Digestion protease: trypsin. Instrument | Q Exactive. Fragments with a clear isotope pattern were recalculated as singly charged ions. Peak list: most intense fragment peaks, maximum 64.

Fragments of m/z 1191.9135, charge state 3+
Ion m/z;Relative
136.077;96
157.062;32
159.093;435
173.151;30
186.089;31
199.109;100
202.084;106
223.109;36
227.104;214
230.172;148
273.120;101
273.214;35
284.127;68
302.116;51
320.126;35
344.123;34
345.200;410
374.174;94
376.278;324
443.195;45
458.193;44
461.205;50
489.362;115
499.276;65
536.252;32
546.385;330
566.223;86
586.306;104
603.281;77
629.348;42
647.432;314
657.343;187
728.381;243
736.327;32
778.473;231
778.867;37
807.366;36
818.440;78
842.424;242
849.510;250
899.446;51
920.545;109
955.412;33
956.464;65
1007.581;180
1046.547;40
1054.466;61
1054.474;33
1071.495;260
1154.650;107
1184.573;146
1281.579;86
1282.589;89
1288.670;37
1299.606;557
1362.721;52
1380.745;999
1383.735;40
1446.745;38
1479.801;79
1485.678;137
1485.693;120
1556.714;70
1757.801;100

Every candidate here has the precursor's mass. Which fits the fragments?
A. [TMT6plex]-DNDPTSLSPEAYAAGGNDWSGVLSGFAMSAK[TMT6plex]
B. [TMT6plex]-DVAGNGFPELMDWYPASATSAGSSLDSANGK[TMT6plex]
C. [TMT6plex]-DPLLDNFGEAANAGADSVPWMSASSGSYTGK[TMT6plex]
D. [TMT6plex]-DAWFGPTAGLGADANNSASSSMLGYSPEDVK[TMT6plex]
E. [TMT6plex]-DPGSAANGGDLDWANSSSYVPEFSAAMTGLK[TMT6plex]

Pick E, [TMT6plex]-DPGSAANGGDLDWANSSSYVPEFSAAMTGLK[TMT6plex].

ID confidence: high, 99%
Assigned peaks: Y immonium (136.077) | W immonium (159.093) | int. AN (186.089) | int. PE-CO (199.109) | int. NS (202.084) | int. PE (227.104) | whole tag (230.172) | int. ANS (273.120) | int. DW (302.116) | int. NGGD (344.123) | b1 (345.200) | int. PEF (374.174) | y1 (376.278) | int. PEFS (461.205) | y2 (489.362) | b3 (499.276) | y3 (546.385) | b4 (586.306) | int. PEFSAA (603.281) | a5 (629.348) | y4 (647.432) | b5 (657.343) | b6 (728.381) | y5 (778.473) | b7 (842.424) | y6 (849.510) | b8 (899.446) | y7 (920.545) | b9 (956.464) | y8 (1007.581) | b10-NH3 (1054.466) | b10 (1071.495) | y9 (1154.650) | b11 (1184.573) | b12-NH3 (1282.589) | b12 (1299.606) | y11 (1380.745) | y12 (1479.801) | b13 (1485.678) | b14 (1556.714) | b16 (1757.801)